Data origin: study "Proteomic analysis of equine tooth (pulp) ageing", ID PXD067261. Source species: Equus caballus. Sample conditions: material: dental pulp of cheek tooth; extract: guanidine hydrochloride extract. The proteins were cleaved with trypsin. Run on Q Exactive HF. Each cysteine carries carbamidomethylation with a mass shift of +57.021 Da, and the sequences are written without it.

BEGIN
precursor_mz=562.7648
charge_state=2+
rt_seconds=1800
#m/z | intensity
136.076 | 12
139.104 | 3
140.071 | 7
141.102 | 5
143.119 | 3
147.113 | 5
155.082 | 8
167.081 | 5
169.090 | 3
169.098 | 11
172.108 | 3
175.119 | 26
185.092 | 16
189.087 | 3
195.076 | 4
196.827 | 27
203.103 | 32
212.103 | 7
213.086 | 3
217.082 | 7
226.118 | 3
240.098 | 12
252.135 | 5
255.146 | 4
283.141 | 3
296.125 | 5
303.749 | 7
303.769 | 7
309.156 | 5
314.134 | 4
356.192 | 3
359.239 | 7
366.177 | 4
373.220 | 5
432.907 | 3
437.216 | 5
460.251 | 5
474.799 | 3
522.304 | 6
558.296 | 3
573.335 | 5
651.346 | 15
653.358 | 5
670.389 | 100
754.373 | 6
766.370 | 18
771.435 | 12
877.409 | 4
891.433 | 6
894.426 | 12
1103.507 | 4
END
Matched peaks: 175.119 [y1], 359.239 [y3], 522.304 [y4], 651.346 [y5], 766.370 [y6], 894.426 [y7], 877.409 [y7-NH3], 213.086 [b2-H2O], 203.103 [a2], 136.076 [immonium Y]
Putative IDs:
* TEQDEYALR | confident
Modifications: none; Molecular formula: C47H73N13O19; Theoretical neutral mass: 1123.5146 Da; Cleavages seen: 6 of 8; Order not fixed by the main ion series: T1-E2, A7-L8